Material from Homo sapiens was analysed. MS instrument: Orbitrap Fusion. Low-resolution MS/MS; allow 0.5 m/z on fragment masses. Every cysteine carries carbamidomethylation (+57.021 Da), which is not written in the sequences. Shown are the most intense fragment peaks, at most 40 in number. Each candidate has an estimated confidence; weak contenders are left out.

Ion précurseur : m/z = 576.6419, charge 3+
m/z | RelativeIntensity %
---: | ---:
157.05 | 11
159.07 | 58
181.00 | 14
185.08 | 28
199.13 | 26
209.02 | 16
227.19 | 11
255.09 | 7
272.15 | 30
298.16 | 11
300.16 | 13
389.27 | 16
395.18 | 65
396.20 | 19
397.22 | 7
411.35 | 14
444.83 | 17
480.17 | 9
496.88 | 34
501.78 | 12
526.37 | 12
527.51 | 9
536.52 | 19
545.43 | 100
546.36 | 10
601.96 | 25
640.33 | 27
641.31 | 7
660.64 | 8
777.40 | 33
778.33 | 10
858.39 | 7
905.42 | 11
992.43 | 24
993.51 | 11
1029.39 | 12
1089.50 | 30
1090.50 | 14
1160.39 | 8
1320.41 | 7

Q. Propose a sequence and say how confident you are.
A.
  EPWLLPSQHNDIIR(+10): 99%

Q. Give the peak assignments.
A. 159.07 is imm. W, 185.08 is y1, 199.13 is a2, 209.02 is b2-H2O, 227.19 is b2, 298.16 is y2, 389.27 is y6(2+), 395.18 is b3-H2O, 396.20 is b3-H2O 13C, 411.35 is y3, 496.88 is y8(2+), 526.37 is y4 or b4, 545.43 is y9(2+), 601.96 is y10(2+) or b10(2+), 640.33 is y5, 641.31 is y5 13C, 777.40 is y6, 778.33 is y6 13C, 905.42 is y7, 992.43 is y8, 993.51 is y8 13C, 1089.50 is y9, 1090.50 is y9 13C

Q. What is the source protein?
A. Neutral alpha-glucosidase AB (GANAB, Q14697), residues 685 to 698.

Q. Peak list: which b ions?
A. b2.

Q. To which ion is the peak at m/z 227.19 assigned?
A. The ion at m/z 227.19 is b2, corresponding to the first 2 residues (EP), charge 1+.

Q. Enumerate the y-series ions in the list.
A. y1, y2, y3, y5, y6, y7, y8 and y9.